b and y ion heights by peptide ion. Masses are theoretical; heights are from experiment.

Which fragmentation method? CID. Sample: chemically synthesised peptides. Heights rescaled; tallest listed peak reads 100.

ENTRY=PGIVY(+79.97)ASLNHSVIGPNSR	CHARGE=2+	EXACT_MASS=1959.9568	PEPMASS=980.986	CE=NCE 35
Ion m/z | rel_int | label
:-: | :-: | :-:
367.234 | 1.0 | b4+
473.247 | 10.0 | y4+
530.268 | 48.0 | y5+
540.781 | 2.0 | y10++
610.264 | 8.0 | b5+
643.352 | 33.0 | y6+
659.813 | 1.0 | b12++
681.301 | 9.0 | b6+
742.421 | 12.0 | y7+
768.333 | 2.0 | b7+
793.392 | 1.0 | b15++
797.872 | 6.0 | y14++
829.453 | 21.0 | y8+
847.406 | 13.0 | y15++
850.414 | 2.0 | b16++
881.417 | 6.0 | b8+
893.930 | 2.0 | b17++
903.949 | 6.0 | y16++
932.459 | 100.0 | y17++
966.512 | 19.0 | y9+
995.460 | 6.0 | b9+
1080.554 | 20.0 | y10+
1132.519 | 16.0 | b10+
1193.639 | 10.0 | y11+
1219.551 | 6.0 | b11+
1280.671 | 17.0 | y12+
1318.619 | 12.0 | b12+
1351.708 | 18.0 | y13+
1431.703 | 52.0 | b13+
1488.725 | 10.0 | b14+
1594.737 | 5.0 | y14+
1699.820 | 2.0 | b16+
1786.852 | 1.0 | b17+

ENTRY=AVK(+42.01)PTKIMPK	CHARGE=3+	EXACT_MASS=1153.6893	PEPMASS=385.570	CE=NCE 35
Ion m/z | rel_int | label
:-: | :-: | :-:
171.113 | 6.0 | b2+
244.166 | 2.0 | y2+
341.218 | 4.0 | b3+
407.746 | 9.0 | y7++
488.290 | 2.0 | y4+
492.799 | 100.0 | y8++
542.333 | 7.0 | y9++

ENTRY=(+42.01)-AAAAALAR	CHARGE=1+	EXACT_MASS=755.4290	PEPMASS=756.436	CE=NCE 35
Ion m/z | rel_int | label
:-: | :-: | :-:
246.156 | 2.0 | y2+
256.129 | 53.0 | b3+
327.166 | 100.0 | b4+
359.240 | 2.0 | y3+
398.203 | 91.0 | b5+
430.277 | 4.0 | y4+
501.314 | 4.0 | y5+
511.287 | 21.0 | b6+
572.352 | 4.0 | y6+
582.325 | 3.0 | b7+
643.389 | 3.0 | y7+

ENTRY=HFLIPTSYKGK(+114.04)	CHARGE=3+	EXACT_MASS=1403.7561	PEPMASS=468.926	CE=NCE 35
Ion m/z | rel_int | label
:-: | :-: | :-:
256.155 | 3.0 | b4++
261.156 | 5.0 | y1+
285.135 | 11.0 | b2+
305.171 | 25.0 | y4++
318.177 | 8.0 | y2+
348.687 | 27.0 | y5++
355.205 | 22.0 | b6++
398.219 | 12.0 | b3+
399.211 | 5.0 | y6++
446.272 | 32.0 | y3+
447.738 | 93.0 | y7++
480.253 | 1.0 | b8++
504.280 | 3.0 | y8++
511.303 | 100.0 | b4+
544.300 | 2.0 | b9++
560.822 | 2.0 | y9++
572.811 | 3.0 | b10++
608.355 | 1.0 | b5+
609.336 | 34.0 | y4+
634.356 | 2.0 | y10++
696.367 | 36.0 | y5+
709.403 | 10.0 | b6+
796.435 | 3.0 | b7+
797.415 | 10.0 | y6+
894.468 | 2.0 | y7+
959.499 | 2.0 | b8+

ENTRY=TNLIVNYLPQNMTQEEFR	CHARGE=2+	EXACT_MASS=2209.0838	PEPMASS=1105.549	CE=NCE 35
Ion m/z | rel_int | label
:-: | :-: | :-:
442.266 | 2.0 | b4+
451.230 | 2.0 | y3+
541.334 | 3.0 | b5+
580.273 | 3.0 | y4+
655.377 | 1.0 | b6+
708.331 | 2.0 | y5+
809.379 | 5.0 | y6+
818.441 | 7.0 | b7+
884.920 | 1.0 | y14++
931.525 | 19.0 | b8+
940.419 | 3.0 | y7+
941.462 | 4.0 | y15++
998.004 | 1.0 | y16++
1054.462 | 5.0 | y8+
1156.636 | 1.0 | b10+
1182.521 | 1.0 | y9+
1270.679 | 1.0 | b11+
1279.574 | 100.0 | y10+
1392.658 | 23.0 | y11+
1401.719 | 3.0 | b12+
1502.767 | 2.0 | b13+
1555.721 | 6.0 | y12+
1630.826 | 1.0 | b14+
1669.764 | 9.0 | y13+
1768.832 | 4.0 | y14+
1888.911 | 1.0 | b16+

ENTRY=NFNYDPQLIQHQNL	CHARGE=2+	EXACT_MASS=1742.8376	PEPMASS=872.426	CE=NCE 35
Ion m/z | rel_int | label
:-: | :-: | :-:
262.119 | 5.0 | b2+
374.203 | 4.0 | y3+
376.162 | 8.0 | b3+
511.262 | 23.0 | y4+
539.225 | 18.0 | b4+
545.804 | 4.0 | y9++
603.317 | 1.0 | y10++
639.321 | 22.0 | y5+
654.252 | 34.0 | b5+
684.849 | 1.0 | y11++
685.828 | 4.0 | b11++
741.870 | 34.0 | y12++
749.857 | 5.0 | b12++
752.405 | 31.0 | y6+
806.879 | 33.0 | b13++
815.405 | 12.0 | y13++
865.489 | 9.0 | y7+
879.363 | 3.0 | b7+
992.447 | 19.0 | b8+
993.548 | 4.0 | y8+
1090.600 | 100.0 | y9+
1105.531 | 29.0 | b9+
1205.627 | 42.0 | y10+
1233.590 | 13.0 | b10+
1368.691 | 15.0 | y11+
1370.649 | 4.0 | b11+
1482.734 | 10.0 | y12+
1498.707 | 3.0 | b12+

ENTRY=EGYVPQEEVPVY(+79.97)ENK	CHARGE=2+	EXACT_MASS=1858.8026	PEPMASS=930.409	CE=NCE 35
Ion m/z | rel_int | label
:-: | :-: | :-:
350.135 | 10.0 | b3+
390.198 | 2.0 | y3+
449.203 | 10.0 | b4+
529.234 | 2.0 | y8++
546.256 | 1.0 | b5+
633.228 | 12.0 | y4+
657.784 | 3.0 | y10++
674.314 | 3.0 | b6+
706.311 | 100.0 | y11++
732.296 | 2.0 | y5+
755.845 | 32.0 | y12++
803.357 | 3.0 | b7+
829.349 | 95.0 | y6+
837.377 | 2.0 | y13++
865.887 | 2.0 | y14++
1031.468 | 38.0 | b9+
1057.460 | 3.0 | y8+
1186.503 | 7.0 | y9+
1227.589 | 4.0 | b11+
1314.561 | 2.0 | y10+
1411.614 | 85.0 | y11+
1470.619 | 2.0 | b12+
1510.682 | 2.0 | y12+
1599.661 | 2.0 | b13+
1713.704 | 2.0 | b14+

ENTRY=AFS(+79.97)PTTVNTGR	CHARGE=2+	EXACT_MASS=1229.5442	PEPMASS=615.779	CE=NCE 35
Ion m/z | rel_int | label
:-: | :-: | :-:
175.119 | 1.0 | y1+
219.113 | 16.0 | b2+
232.140 | 8.0 | y2+
273.653 | 2.0 | y5++
324.177 | 2.0 | y6++
333.188 | 11.0 | y3+
374.701 | 3.0 | y7++
386.111 | 61.0 | b3+
423.227 | 16.0 | y8++
447.231 | 72.0 | y4+
506.727 | 31.0 | y9++
546.299 | 46.0 | y5+
580.261 | 23.0 | y10++
584.212 | 6.0 | b5+
647.347 | 23.0 | y6+
685.259 | 3.0 | b6+
748.395 | 10.0 | y7+
784.328 | 5.0 | b7+
845.448 | 100.0 | y8+
898.371 | 4.0 | b8+
999.418 | 3.0 | b9+
1012.446 | 27.0 | y9+
1056.440 | 2.0 | b10+

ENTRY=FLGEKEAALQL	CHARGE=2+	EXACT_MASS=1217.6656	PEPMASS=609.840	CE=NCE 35
Ion m/z | rel_int | label
:-: | :-: | :-:
260.160 | 11.0 | y2+
261.160 | 13.0 | b2+
318.181 | 1.0 | b3+
352.684 | 3.0 | b6++
373.245 | 7.0 | y3+
423.721 | 3.0 | b8++
444.282 | 7.0 | y4+
447.224 | 5.0 | b4+
451.253 | 2.0 | y8++
479.764 | 10.0 | y9++
480.263 | 12.0 | b9++
515.319 | 14.0 | y5+
536.306 | 17.0 | y10++
544.293 | 100.0 | b10++
575.319 | 5.0 | b5+
644.361 | 2.0 | y6+
704.361 | 4.0 | b6+
772.456 | 5.0 | y7+
775.398 | 13.0 | b7+
846.436 | 20.0 | b8+
958.520 | 27.0 | y9+
959.520 | 49.0 | b9+
1087.578 | 4.0 | b10+

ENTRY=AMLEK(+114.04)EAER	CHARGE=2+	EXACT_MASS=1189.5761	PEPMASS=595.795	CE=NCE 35
Ion m/z | rel_int | label
:-: | :-: | :-:
175.119 | 7.0 | y1+
203.085 | 7.0 | b2+
304.162 | 13.0 | y2+
316.169 | 6.0 | b3+
373.693 | 4.0 | y5++
375.199 | 17.0 | y3+
438.215 | 9.0 | y6++
444.218 | 1.0 | b7++
445.212 | 7.0 | b4+
494.757 | 100.0 | y7++
504.241 | 27.0 | y4+
560.277 | 13.0 | y8++
687.349 | 13.0 | b5+
746.379 | 33.0 | y5+
816.392 | 9.0 | b6+
875.422 | 30.0 | y6+
887.429 | 11.0 | b7+
988.506 | 19.0 | y7+
1016.472 | 12.0 | b8+

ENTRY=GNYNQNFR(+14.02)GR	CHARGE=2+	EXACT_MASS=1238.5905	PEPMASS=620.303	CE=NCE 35
Ion m/z | rel_int | label
:-: | :-: | :-:
175.119 | 4.0 | y1+
232.140 | 79.0 | y2+
332.188 | 8.0 | y5++
335.135 | 23.0 | b3+
396.217 | 21.0 | y6++
402.257 | 8.0 | y3+
449.178 | 21.0 | b4+
453.239 | 32.0 | y7++
504.736 | 12.0 | b8++
533.247 | 10.0 | b9++
534.770 | 65.0 | y8++
549.326 | 24.0 | y4+
577.237 | 33.0 | b5+
591.792 | 100.0 | y9++
663.369 | 18.0 | y5+
691.279 | 8.0 | b6+
791.427 | 10.0 | y6+
838.348 | 12.0 | b7+
905.470 | 9.0 | y7+
1008.465 | 42.0 | b8+
1065.486 | 39.0 | b9+
1068.533 | 4.0 | y8+

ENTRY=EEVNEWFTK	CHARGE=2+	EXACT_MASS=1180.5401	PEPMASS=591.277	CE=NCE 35
Ion m/z | rel_int | label
:-: | :-: | :-:
248.160 | 25.0 | y2+
259.092 | 7.0 | b2+
291.158 | 2.0 | y4++
358.161 | 4.0 | b3+
395.229 | 60.0 | y3+
412.701 | 7.0 | y6++
462.235 | 42.0 | y7++
472.204 | 6.0 | b4+
526.756 | 6.0 | y8++
581.308 | 100.0 | y4+
601.246 | 8.0 | b5+
710.351 | 48.0 | y5+
787.326 | 5.0 | b6+
824.394 | 61.0 | y6+
923.462 | 22.0 | y7+
934.394 | 4.0 | b7+
1035.442 | 4.0 | b8+
1052.505 | 3.0 | y8+

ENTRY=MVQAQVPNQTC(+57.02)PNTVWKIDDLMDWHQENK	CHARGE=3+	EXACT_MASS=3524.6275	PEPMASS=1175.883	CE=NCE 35
Ion m/z | rel_int | label
:-: | :-: | :-:
430.212 | 1.0 | b4+
558.270 | 3.0 | b5+
655.316 | 1.0 | y5+
657.339 | 8.0 | b6+
658.290 | 3.0 | y10++
836.393 | 1.0 | y13++
841.395 | 8.0 | y6+
929.433 | 3.0 | y14++
956.422 | 2.0 | y7+
1029.491 | 1.0 | y16++
1087.463 | 2.0 | y8+
1097.541 | 1.0 | b10+
1106.038 | 1.0 | b19++
1135.039 | 6.0 | y18++
1163.551 | 1.0 | b20++
1200.547 | 4.0 | y9+
1215.054 | 3.0 | y19++
1257.571 | 1.0 | b11+
1265.578 | 5.0 | y20++
1315.574 | 4.0 | y10+
1343.127 | 2.0 | b23++
1386.629 | 2.0 | y22++
1430.600 | 2.0 | y11+
1435.155 | 100.0 | y23++
1436.167 | 61.0 | b24++
1484.689 | 17.0 | y24++
1569.715 | 2.0 | b14+
1584.237 | 7.0 | y26++
1668.783 | 1.0 | b15+

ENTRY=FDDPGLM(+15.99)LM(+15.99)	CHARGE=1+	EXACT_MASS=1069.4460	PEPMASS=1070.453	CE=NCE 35
Ion m/z | rel_int | label
:-: | :-: | :-:
426.173 | 15.0 | y3+
539.257 | 3.0 | y4+
596.278 | 2.0 | y5+
645.288 | 9.0 | b6+
693.331 | 100.0 | y6+
792.323 | 59.0 | b7+
808.358 | 28.0 | y7+
905.407 | 72.0 | b8+
923.385 | 2.0 | y8+